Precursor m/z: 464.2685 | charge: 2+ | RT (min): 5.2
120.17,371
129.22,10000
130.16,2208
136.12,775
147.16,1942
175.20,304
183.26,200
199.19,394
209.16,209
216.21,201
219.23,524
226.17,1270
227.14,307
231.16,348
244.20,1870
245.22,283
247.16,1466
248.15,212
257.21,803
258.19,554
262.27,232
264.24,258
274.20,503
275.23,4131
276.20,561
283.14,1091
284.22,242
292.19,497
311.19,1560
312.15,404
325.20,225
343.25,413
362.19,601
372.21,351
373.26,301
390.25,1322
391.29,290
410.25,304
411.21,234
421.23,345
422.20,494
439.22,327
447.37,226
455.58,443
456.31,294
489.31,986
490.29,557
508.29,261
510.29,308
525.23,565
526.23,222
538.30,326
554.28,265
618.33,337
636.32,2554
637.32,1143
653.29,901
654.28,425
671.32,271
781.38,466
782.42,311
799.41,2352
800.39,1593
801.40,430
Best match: KYFVDKK - 0.99
Formula: C45H70N10O11
Monoisotopic mass: 926.5226 Da
Bonds covered: 6 of 6
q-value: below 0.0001
Source protein: Glutaredoxin 2 (grxB, P0AC61)
Location: 120-126
Protein's organism: Escherichia coli
Order not shown by the fragments: none
Labelled peaks: y1-H2O or y2-H2O++ at 129.22, y2 at 275.23, y5 or b5-NH3 at 636.32, y6 at 799.41, y1 at 147.16, y3 at 390.25, y4 at 489.31, b5 at 653.29, y2-H2O at 257.21, imm(Y) at 136.12, b2-H2O at 274.20, b2 at 292.19, b3-NH3 at 422.20, b5 13C at 654.28, imm(F) at 120.17, y3-H2O at 372.21, b3-H2O at 421.23, y5-H2O at 618.33, b3 at 439.22, b4 at 538.30, a4 at 510.29, y3 13C at 391.29, a2 at 264.24

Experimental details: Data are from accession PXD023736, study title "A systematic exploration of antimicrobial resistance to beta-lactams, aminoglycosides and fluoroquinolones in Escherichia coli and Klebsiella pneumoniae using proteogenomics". The specimen is from Escherichia coli. The sample: material: cell pellet; medium: Mueller-Hinton II broth; time: overnight culture. Digested with trypsin. Acquisition: HCD on Orbitrap Fusion Lumos. Fragments were measured at unit resolution, so match them within 0.5 m/z.